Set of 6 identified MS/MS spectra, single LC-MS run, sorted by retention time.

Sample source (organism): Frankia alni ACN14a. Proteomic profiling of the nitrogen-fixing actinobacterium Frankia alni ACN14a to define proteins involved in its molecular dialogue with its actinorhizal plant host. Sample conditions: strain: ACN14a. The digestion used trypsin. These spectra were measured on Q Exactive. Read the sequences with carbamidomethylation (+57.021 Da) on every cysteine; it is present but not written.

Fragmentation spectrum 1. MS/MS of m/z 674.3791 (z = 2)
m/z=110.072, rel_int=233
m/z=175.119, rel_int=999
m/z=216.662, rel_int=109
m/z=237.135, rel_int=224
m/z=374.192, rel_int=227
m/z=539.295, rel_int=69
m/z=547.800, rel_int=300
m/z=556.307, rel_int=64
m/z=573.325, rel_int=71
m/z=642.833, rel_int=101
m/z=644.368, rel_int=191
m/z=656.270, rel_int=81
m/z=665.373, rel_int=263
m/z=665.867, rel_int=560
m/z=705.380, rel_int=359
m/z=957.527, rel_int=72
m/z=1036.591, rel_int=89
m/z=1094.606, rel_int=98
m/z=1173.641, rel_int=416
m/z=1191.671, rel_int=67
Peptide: VHHLRPAPGAHR
Chance of being right: 0.90
Labelled peaks: 110.072 Imm-H | 175.119 y1 | 237.135 b2 | 374.192 b3 | 547.800 y10-17(2+) | 665.373 precursor-18(2+) | 665.867 precursor-17(2+) | 705.380 y7 | 957.527 y9-17 | 1036.591 b10 | 1094.606 y10-17 | 1173.641 b11

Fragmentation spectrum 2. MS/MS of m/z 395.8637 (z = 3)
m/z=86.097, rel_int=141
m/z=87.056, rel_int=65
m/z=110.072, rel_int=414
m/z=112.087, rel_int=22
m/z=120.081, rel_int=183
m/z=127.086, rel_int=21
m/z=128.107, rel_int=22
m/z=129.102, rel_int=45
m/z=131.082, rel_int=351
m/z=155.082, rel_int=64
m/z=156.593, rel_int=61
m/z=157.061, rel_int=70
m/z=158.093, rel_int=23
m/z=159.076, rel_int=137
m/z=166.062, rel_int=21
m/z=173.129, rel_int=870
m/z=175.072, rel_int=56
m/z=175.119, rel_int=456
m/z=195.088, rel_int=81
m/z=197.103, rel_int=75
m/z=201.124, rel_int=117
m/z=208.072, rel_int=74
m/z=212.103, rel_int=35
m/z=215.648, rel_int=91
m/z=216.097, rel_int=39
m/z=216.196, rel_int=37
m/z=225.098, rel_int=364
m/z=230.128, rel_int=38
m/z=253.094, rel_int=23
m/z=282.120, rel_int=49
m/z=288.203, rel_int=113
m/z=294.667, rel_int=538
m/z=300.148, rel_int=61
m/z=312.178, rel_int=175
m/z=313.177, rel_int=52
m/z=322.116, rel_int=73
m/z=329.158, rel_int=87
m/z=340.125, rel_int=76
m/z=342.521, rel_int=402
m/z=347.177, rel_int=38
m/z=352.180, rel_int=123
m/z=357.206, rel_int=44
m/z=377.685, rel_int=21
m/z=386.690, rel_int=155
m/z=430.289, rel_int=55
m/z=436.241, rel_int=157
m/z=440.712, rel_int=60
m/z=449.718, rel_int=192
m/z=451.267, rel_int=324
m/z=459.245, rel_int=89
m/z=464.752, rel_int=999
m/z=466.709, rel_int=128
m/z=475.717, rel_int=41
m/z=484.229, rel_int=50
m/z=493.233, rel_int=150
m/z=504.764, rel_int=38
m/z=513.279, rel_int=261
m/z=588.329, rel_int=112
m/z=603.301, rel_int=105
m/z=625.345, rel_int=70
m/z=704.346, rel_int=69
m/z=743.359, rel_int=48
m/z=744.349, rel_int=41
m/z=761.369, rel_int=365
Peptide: SLSHGTGSFHR
Chance of being right: 0.99
Labelled peaks: 86.097 Imm-L/I | 110.072 Imm-H | 112.087 Imm-R-17 | 120.081 Imm-F | 156.593 y2(2+) | 158.093 y1-17 | 173.129 a2 | 175.119 y1 | 201.124 b2 | 216.097 int. GTG | 230.128 y3(2+) | 282.120 int. SHG | 300.148 y8(3+) | 312.178 y2 | 329.158 y9(3+) | 440.712 y8-18(2+) | 449.718 y8(2+) | 459.245 y3 | 484.229 y9-18(2+) | 493.233 y9(2+) | 603.301 y5 | 704.346 y6 | 743.359 y7-18 | 744.349 y7-17 | 761.369 y7

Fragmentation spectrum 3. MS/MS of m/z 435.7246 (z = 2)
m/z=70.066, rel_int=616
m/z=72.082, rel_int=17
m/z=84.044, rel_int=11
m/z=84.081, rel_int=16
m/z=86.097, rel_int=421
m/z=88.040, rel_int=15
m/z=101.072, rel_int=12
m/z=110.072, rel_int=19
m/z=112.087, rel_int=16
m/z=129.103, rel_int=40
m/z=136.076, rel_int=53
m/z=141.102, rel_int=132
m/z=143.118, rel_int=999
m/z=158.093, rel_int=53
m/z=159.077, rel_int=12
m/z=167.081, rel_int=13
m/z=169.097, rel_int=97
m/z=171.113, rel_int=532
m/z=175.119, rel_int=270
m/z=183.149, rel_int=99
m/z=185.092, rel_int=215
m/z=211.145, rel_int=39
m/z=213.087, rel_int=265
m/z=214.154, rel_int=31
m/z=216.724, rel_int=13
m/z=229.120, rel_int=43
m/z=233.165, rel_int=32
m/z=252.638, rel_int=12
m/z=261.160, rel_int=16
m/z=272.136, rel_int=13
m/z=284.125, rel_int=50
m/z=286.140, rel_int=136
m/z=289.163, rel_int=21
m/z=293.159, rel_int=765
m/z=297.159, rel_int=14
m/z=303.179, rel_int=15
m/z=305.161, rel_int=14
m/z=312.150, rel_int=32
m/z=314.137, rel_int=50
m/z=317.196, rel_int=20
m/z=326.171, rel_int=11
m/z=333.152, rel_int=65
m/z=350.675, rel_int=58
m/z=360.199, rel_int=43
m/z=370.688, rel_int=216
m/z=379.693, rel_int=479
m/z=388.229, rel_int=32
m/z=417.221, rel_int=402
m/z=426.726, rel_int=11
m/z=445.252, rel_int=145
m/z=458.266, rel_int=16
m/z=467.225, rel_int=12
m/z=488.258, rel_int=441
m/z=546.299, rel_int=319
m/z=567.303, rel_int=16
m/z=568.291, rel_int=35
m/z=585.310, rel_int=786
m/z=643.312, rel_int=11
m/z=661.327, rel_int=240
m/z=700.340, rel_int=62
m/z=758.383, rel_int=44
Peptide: GLDPAGANR
Chance of being right: 0.99
Labelled peaks: 70.066 Imm-P | 86.097 Imm-L/I | 88.040 Imm-D | 112.087 Imm-R-17 | 141.102 int. PA-28 | 143.118 a2 | 158.093 y1-17 | 169.097 int. PA | 171.113 b2 | 175.119 y1 | 185.092 int. DP-28 | 213.087 int. DP | 229.120 int. LD | 272.136 y2-17 | 284.125 int. DPA | 286.140 b3 | 289.163 y2 | 293.159 y6(2+) | 350.675 y7(2+) | 360.199 y3 | 417.221 y4 | 488.258 y5 | 585.310 y6 | 700.340 y7
Apparently also in the isolation window: LPDTGAAAR, 2+, precursor 436.24. Ions: 211.145 b2 | 317.196 y3 | 326.171 b3 | 388.229 y4 | 445.252 y5 | 546.299 y6 | 661.327 y7 | 758.383 y8

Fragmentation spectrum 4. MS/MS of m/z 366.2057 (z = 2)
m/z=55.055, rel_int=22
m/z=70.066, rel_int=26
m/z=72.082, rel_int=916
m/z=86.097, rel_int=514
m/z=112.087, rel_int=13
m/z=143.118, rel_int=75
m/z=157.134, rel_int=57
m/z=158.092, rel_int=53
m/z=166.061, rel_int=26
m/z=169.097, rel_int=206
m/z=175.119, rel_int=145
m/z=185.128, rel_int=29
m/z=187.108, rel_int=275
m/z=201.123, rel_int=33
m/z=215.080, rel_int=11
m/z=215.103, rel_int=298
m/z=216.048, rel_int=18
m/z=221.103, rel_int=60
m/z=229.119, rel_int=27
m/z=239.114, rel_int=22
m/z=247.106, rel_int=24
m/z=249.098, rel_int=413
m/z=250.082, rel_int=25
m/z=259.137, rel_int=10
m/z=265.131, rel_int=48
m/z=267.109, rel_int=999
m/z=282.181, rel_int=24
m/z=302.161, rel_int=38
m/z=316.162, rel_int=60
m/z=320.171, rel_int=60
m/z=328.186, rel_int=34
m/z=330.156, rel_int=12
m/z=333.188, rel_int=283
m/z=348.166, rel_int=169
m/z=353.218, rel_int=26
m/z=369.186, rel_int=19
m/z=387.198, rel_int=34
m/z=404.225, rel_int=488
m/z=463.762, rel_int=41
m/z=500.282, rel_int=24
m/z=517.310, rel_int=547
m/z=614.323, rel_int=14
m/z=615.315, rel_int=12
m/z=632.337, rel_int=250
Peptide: VDLAGTR
Chance of being right: 0.99
Labelled peaks: 72.082 Imm-V | 86.097 Imm-L/I | 112.087 Imm-R-17 | 157.134 int. LA-28 | 158.092 y1-17 | 175.119 y1 | 185.128 int. LA | 187.108 a2 | 201.123 int. DL-28 | 215.103 b2 | 229.119 int. DL | 259.137 y2-17 | 316.162 y3-17 | 328.186 b3 | 333.188 y3 | 387.198 y4-17 | 404.225 y4 | 500.282 y5-17 | 517.310 y5 | 614.323 y6-18 | 615.315 y6-17 | 632.337 y6

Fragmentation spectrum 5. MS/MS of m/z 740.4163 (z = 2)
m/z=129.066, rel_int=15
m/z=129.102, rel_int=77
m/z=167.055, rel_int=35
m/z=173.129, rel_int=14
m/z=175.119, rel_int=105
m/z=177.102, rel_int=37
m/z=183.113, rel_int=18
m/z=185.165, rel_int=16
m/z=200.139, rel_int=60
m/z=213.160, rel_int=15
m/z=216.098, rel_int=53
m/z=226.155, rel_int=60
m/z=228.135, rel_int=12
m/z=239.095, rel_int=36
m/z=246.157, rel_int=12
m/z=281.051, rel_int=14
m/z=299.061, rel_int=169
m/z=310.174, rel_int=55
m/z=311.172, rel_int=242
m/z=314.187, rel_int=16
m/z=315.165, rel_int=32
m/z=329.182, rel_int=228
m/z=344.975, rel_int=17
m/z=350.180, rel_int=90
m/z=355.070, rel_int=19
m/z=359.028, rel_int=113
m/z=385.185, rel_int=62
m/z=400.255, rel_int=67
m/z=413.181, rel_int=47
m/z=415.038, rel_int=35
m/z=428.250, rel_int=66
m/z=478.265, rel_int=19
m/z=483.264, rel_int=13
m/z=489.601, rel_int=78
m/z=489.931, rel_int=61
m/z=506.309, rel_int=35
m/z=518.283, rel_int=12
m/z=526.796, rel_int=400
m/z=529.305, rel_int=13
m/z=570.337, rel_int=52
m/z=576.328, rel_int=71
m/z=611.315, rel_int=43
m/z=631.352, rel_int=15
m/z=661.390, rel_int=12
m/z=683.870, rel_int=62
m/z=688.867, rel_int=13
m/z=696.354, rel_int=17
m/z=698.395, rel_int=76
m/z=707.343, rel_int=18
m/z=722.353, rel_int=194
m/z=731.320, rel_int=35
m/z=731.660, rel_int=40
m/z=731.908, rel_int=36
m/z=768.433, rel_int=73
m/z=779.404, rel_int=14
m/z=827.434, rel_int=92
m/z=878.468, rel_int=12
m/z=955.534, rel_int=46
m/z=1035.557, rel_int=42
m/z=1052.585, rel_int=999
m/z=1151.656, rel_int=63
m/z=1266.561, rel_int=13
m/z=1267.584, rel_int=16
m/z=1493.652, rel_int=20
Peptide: LSQVPKEQGGPLAR
Chance of being right: 0.99
Labelled peaks: 173.129 a2 | 175.119 y1 | 183.113 b2-18 | 200.139 int. QV-28 | 216.098 int. SQ | 226.155 int. PK | 228.135 int. QV | 246.157 y2 | 311.172 b3-18 | 315.165 int. SQV | 329.182 b3 | 400.255 a4 | 428.250 b4 | 478.265 y9(2+) | 518.283 y10-17(2+) | 526.796 y10(2+) | 570.337 y6 | 576.328 y11(2+) | 631.352 y12-18(2+) | 683.870 y13(2+) | 698.395 y7 | 731.908 precursor-17(2+) | 827.434 y8 | 955.534 y9 | 1035.557 y10-17 | 1052.585 y10 | 1151.656 y11

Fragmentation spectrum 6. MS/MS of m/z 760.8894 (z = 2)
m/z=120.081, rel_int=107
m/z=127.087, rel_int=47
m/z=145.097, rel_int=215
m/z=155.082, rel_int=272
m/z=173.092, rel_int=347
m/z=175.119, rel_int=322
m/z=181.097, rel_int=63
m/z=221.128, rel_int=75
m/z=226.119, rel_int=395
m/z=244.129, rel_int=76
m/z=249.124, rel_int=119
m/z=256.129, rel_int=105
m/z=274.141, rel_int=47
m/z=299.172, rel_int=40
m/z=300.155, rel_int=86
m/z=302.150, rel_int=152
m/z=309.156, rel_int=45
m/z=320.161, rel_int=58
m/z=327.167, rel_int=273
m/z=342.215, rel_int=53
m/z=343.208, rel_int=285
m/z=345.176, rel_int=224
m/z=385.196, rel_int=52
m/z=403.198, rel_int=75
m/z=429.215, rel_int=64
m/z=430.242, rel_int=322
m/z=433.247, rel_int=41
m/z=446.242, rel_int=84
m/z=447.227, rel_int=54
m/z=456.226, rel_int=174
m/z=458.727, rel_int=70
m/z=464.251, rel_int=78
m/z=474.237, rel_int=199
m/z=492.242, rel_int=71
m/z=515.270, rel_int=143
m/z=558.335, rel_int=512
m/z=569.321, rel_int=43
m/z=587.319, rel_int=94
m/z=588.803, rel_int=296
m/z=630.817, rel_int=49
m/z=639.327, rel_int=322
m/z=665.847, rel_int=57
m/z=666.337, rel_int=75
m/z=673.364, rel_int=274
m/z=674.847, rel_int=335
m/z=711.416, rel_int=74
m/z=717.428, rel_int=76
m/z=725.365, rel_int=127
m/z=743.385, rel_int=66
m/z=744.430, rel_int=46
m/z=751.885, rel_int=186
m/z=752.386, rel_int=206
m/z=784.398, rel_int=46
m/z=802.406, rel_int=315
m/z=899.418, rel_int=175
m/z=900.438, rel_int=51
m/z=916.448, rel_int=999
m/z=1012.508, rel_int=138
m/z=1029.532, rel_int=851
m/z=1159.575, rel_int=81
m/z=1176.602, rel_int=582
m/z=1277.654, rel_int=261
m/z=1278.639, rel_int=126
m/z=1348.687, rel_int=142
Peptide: ATATFLNEDKSPAR
Chance of being right: 0.99
Labelled peaks: 120.081 Imm-F | 145.097 a2 | 155.082 b2-18 | 173.092 b2 | 175.119 y1 | 221.128 int. TF-28 | 226.119 b3-18 | 244.129 b3 | 249.124 int. TF | 256.129 int. SPA | 274.141 int. TAT | 302.150 int. ATF-18 | 320.161 int. ATF | 327.167 b4-18 | 343.208 y3 | 345.176 b4 | 430.242 y4 | 433.247 int. ATFL | 458.727 y8(2+) | 464.251 a5 | 474.237 b5-18 | 492.242 b5 | 515.270 y9(2+) | 558.335 y5 | 587.319 b6-18 | 588.803 y10(2+) | 630.817 y11-17(2+) | 639.327 y11(2+) | 665.847 y12-18(2+) | 666.337 y12-17(2+) | 673.364 y6 | 674.847 y12(2+) | 725.365 y13(2+) | 751.885 precursor-18(2+) | 752.386 precursor-18(2+) isotope | 784.398 y7-18 | 802.406 y7 | 899.418 y8-17 | 916.448 y8 | 1012.508 y9-17 | 1029.532 y9 | 1159.575 y10-17 | 1176.602 y10 | 1277.654 y11 | 1348.687 y12